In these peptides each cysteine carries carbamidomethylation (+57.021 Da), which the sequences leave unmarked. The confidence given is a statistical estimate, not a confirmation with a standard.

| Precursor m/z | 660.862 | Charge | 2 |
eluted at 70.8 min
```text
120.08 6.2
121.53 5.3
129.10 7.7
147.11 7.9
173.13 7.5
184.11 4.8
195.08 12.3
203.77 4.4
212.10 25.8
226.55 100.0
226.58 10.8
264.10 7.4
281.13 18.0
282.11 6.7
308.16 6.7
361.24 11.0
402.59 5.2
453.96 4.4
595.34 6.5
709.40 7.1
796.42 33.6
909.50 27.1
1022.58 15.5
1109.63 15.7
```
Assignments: 147.11 (y1), 361.24 (y3), 595.34 (y5), 709.40 (y6), 796.42 (y7), 909.50 (y8), 1022.58 (y9), 1109.63 (y10), 212.10 (b2), 129.10 (y1-H2O), 195.08 (b2-NH3), 281.13 (b3-H2O), 282.11 (b3-NH3), 184.11 (a2), 120.08 (F immonium)
Call: NPSLLSNSFTLK (99%)
PTMs: none; Elemental formula: C59H97N15O19; Matched intensity: 58%; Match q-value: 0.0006; Source protein: Outer membrane protein beta-barrel domain-containing protein (CBS1_06580, A0ABX5QSJ7); Organism: Fervidobacterium changbaicum; Precursor neutral mass: 1319.709 Da

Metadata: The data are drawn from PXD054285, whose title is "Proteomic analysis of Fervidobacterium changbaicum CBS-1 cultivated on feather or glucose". Sample origin: Fervidobacterium changbaicum. The sample: strain: CBS-1; genome: CP026721. The digest was prepared with trypsin. The data come from Orbitrap Exploris 480.